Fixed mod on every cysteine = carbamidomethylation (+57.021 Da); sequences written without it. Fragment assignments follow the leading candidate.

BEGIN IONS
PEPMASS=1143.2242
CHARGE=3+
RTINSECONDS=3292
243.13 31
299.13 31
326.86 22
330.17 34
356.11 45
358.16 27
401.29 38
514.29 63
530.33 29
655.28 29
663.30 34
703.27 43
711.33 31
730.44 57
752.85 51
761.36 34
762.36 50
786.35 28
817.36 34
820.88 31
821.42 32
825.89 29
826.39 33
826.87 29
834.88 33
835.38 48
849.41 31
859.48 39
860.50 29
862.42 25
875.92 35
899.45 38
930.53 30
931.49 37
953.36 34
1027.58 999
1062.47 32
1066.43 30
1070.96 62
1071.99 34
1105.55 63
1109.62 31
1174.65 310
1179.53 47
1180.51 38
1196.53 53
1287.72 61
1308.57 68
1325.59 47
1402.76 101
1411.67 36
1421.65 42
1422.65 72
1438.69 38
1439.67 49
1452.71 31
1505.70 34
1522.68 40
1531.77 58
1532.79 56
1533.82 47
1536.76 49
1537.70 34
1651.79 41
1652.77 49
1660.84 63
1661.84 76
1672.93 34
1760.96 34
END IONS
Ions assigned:
int(IE)	243.13
b3-H2O+	299.13
int(EVE)	358.16
y3+	401.29
y9++	514.29
y4+	530.33
b12++	663.30
b13-NH3++	711.33
y6+	730.44
b14-H2O++	761.36
b15++	834.88
b15++ isotope	835.38
y7+	859.48
y8+	930.53
b9-NH3+	953.36
y9+	1027.58
b19-NH3++	1062.47
b10-NH3+	1066.43
b19++	1070.96
y10+	1174.65
b11-NH3+	1179.53
b11+	1196.53
y11+	1287.72
b12-NH3+	1308.57
b12+	1325.59
y12+	1402.76
b13-NH3+	1421.65
b13-NH3+ isotope	1422.65
b27-NH3++	1505.70
b14-NH3+	1522.68
y14+	1660.84
y14+ isotope	1661.84
Putative IDs: {"QSTCSPGDHIIEITEVEEDLFPAETVELLR": "very high"}
Modifications: only the fixed ones
Calculated monoisotopic mass: 3426.6501 Da
Share of listed intensity explained: 66%
Cleavages seen: 13 of 29
Protein match: Protein ITPRID2 (ITPRID2, P28290)
Residues: 609-638
Organism: Homo sapiens
Precursor neutral mass: 3426.651 Da

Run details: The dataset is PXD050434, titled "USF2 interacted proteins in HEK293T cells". Source species: Homo sapiens. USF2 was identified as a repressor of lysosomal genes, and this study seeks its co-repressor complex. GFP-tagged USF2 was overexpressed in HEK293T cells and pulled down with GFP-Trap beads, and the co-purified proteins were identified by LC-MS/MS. Experimental condition: strain: HEK293T; material: cells; genotype: overexpression of GFP-USF2; treatment: GFP-Trap pull-down (bait GFP-USF2); extract: GFP-Trap eluate. The enzyme used for digestion was trypsin. MS2 spectra: HCD, acquired on Orbitrap Exploris 240.